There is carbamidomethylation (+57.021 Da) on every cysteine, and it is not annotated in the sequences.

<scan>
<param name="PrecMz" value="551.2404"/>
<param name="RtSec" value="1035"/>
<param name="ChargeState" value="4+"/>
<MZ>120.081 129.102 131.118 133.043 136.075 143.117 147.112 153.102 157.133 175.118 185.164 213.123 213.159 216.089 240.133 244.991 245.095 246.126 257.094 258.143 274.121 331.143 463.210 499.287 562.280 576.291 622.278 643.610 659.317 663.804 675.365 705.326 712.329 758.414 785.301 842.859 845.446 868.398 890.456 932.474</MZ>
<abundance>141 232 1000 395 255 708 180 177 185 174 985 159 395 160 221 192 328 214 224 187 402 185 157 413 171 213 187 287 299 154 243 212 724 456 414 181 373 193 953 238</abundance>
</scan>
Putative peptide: LCPM(ox)TCPPHSHYELCQR
Estimated probability: 80%
Alternatives: LCP(ox)MTCPPHSHYELCQR (prob. 20%)
Protein match: Mucin-2 (Fcgbpl1, E9PVG8)
Location: 713-729
Taxon: Mus musculus
What each peak is (first sequence):
  133.043 immonium C(cam)
  136.075 immonium Y
  175.118 y1+
  246.126 a2+
  274.121 b2+
  463.210 y3+
  576.291 y4+
  643.610 y15+++
  663.804 y10++
  705.326 y5+
  712.329 y11++
  842.859 y13++
  868.398 y6+

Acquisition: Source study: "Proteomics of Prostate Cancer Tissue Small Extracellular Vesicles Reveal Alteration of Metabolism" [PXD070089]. Species of origin: Mus musculus. Conditions of this sample: material: prostate tissue small extracellular vesicles; extract: ultracentrifugation with iodixanol density cushion. Proteolysis was carried out with trypsin. The instrument in this experiment was Q Exactive HF; ions were fragmented by HCD.